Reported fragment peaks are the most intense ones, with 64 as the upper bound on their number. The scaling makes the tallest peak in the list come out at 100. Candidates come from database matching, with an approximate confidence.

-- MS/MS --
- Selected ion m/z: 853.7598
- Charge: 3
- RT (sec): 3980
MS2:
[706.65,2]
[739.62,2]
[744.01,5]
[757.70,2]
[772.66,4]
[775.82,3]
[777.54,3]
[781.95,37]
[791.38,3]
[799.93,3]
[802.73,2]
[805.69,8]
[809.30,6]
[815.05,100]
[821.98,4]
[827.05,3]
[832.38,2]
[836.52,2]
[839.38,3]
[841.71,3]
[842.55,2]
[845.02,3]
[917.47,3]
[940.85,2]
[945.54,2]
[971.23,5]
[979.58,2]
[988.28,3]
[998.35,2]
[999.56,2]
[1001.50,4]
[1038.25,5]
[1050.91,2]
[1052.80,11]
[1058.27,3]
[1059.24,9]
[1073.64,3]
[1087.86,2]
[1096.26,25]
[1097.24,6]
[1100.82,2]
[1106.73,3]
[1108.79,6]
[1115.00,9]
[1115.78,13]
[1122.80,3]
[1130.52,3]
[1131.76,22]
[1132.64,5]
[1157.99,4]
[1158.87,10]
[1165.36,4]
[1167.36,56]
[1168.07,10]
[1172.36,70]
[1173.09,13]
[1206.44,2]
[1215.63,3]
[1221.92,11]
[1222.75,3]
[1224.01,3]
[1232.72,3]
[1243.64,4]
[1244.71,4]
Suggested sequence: ILAASYC(+71.04)NIHGLWEDSRDLNVV
Probability: 99%
Other candidates: none
Mods: propionamide on C7 | Chemical formula: C113H175N31O35S | Calculated mass: 2558.2588 Da | Error: -0.5 ppm | Matched intensity: 62% | Cleavages seen: 9 of 21 | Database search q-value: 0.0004
What each peak is:
815.05	b21(3+)
1172.36	b20(2+)
1167.36	y20(2+)
781.95	b20(3+)
1096.26	y18(2+)
1131.76	y19(2+)
1052.80	y17(2+)
1221.92	b21(2+)
1115.00	b19(2+)
1232.72	y10
917.47	y8

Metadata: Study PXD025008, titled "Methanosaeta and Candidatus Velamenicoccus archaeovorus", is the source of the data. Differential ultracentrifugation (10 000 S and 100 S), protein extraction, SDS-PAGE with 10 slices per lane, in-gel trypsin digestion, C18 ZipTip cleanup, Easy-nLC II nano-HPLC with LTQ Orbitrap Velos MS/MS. The sample: run type: fraction series; organism: Methanosaeta and Candidatus Velamenicoccus archaeovorus (enrichment culture); material: cells; medium: methanogenic medium with limonene as carbon source; fraction: gel slice 10. Protease for the digest: trypsin. Spectra were recorded on LTQ Orbitrap Velos using CID fragmentation. Fragments were measured at unit resolution, so match them within 0.5 m/z.